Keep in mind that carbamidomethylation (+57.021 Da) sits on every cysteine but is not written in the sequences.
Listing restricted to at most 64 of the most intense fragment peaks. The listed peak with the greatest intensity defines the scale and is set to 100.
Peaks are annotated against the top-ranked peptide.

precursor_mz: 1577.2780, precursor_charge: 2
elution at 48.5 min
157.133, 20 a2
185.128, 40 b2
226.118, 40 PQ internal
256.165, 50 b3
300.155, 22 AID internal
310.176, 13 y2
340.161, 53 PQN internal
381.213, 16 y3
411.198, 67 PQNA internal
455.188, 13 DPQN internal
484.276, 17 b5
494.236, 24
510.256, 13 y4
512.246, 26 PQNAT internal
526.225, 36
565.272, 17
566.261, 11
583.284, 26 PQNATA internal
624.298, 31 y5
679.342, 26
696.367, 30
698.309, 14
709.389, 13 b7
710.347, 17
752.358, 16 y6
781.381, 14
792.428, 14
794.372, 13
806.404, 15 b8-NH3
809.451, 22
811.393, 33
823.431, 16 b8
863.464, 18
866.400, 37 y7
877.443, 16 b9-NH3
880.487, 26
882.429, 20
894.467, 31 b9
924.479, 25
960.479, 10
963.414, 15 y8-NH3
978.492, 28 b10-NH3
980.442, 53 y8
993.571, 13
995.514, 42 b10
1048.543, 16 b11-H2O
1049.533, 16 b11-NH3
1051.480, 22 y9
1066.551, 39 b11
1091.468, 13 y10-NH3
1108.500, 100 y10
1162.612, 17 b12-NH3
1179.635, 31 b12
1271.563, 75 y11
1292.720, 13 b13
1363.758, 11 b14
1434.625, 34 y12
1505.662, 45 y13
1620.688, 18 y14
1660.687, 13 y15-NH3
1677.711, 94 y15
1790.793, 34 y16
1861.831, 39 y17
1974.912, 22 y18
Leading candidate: ALAIDPQNATALLAIGDAYYGANNQNEAYK
Probability: 0.99
Mods: none
Molecular formula: C139H213N37O47
Calculated monoisotopic mass: 3152.5415 Da
Error: -0.0 ppm
Share of listed intensity explained: 78%
Bond coverage: 25 of 29
From protein: TPR repeat-containing protein (Fjoh_0488, A5FMN9)
Measured neutral mass: 3152.541 Da
Stretches of unproven order: A1-L2, I4-D5, P6-Q7, Y29-K30

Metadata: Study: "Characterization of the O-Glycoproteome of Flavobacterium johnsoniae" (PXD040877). The sample analysed here came from Flavobacterium johnsoniae UW101. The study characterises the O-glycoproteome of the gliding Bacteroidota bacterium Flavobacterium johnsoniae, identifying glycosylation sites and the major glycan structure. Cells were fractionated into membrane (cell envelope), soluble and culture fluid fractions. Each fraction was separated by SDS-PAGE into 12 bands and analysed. Recorded for this sample: strain: UW101; extract: SDS-PAGE gel bands, trypsin digest. Digestion protease: trypsin. Instrument of acquisition: Orbitrap Fusion Lumos.